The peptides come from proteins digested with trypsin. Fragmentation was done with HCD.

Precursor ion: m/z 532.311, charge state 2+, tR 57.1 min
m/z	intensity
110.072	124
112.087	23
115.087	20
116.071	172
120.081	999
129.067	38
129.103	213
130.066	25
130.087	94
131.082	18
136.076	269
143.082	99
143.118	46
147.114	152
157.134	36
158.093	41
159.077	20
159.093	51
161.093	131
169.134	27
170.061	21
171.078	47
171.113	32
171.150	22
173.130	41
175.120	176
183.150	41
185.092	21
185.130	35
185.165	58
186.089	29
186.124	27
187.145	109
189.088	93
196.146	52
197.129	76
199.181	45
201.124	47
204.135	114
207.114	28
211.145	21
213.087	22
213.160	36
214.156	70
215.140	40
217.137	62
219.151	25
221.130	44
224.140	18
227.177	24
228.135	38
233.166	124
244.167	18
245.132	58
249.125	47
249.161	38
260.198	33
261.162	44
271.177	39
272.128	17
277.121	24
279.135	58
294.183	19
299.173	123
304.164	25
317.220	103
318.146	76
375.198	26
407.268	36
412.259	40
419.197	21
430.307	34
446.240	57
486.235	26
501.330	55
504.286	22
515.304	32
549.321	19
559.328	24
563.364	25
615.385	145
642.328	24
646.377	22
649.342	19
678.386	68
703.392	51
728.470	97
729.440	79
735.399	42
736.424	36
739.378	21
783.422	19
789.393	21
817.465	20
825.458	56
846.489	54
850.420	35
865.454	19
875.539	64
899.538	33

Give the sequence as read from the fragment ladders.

With a charge of 2+, the precursor at m/z 532.311 amounts to 1062.607 Da as a neutral molecule.

y-ion series, C-terminus onward, starting at 19.018 (water plus a proton):
y1 147.114: +128.096 = K
y2 204.135: +57.021 = G
y3 317.220: +113.085 = L/I
y4 430.307: +113.087 = L/I
y6 615.385: +185.078 = a gap that could be A + N, or G + Q
y7 728.470: +113.085 = L/I
y8 875.539: +147.069 = F
Between the last y ion and the whole peptide (MH+): 188.08 = a gap that could be G + M, or S + T

Sequence with mass gaps: [188.08 Da]FL[185.078 Da]LLGK. Read L as L or I.

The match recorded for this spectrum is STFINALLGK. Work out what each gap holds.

- ST: calculated 188.080, observed 188.08
- NA: calculated 185.080, observed 185.078
Total: 1062.607 Da calculated, 1062.607 Da from the precursor.

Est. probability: 0.99
Peak identities:
| m/z | ion |
|---|---|
| 120.081 | Imm-F |
| 129.103 | y1-H2O |
| 130.087 | y1-NH3 |
| 147.114 | y1 |
| 161.093 | a2 |
| 171.078 | b2-H2O |
| 186.124 | y2-H2O |
| 189.088 | b2 |
| 204.135 | y2 |
| 299.173 | internal-INA |
| 317.220 | y3 |
| 318.146 | b3-H2O |
| 412.259 | internal-INAL |
| 430.307 | y4 |
| 446.240 | internal-FINA |
| 615.385 | y6 |
| 728.470 | y7 |
| 875.539 | y8 |